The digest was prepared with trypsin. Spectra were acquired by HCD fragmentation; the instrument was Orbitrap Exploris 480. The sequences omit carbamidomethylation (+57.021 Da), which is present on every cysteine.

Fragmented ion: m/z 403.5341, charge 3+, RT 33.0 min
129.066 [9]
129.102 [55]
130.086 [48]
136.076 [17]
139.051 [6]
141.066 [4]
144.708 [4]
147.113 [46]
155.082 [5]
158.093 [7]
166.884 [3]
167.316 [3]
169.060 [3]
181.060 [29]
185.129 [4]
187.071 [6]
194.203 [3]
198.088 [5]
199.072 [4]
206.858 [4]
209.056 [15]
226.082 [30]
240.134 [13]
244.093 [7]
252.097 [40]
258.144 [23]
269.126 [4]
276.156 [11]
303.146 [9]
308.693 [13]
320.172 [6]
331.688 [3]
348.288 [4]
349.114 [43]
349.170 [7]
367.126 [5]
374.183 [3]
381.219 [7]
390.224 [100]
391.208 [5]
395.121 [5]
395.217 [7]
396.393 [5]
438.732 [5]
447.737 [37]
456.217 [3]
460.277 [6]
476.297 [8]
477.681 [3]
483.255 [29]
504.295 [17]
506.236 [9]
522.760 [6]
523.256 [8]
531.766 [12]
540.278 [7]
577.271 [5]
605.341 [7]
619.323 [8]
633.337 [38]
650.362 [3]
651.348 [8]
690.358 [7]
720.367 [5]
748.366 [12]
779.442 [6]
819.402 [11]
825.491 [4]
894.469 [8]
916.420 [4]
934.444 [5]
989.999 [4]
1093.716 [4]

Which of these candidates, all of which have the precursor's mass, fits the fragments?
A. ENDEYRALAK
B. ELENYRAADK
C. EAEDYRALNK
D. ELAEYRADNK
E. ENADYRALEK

E, ENADYRALEK.

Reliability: firm, 99%
Peak assignments: {"y1-H2O": 129.102, "y1-NH3": 130.086, "imm Y": 136.076, "y1": 147.113, "internal-AL": 185.129, "internal-AD": 187.071, "b2-H2O": 226.082, "b2": 244.093, "y2-H2O": 258.144, "y2": 276.156, "y5^2": 308.693, "internal-YR": 320.172, "y6-H2O^2": 381.219, "y6^2": 390.224, "internal-YRA": 391.208, "y7-H2O^2": 438.732, "y7^2": 447.737, "y4": 460.277, "y8^2": 483.255, "internal-YRAL": 504.295, "internal-ADYR": 506.236, "y9-NH3^2": 531.766, "y9^2": 540.278, "y6": 779.442, "y7": 894.469, "b8-NH3": 916.420}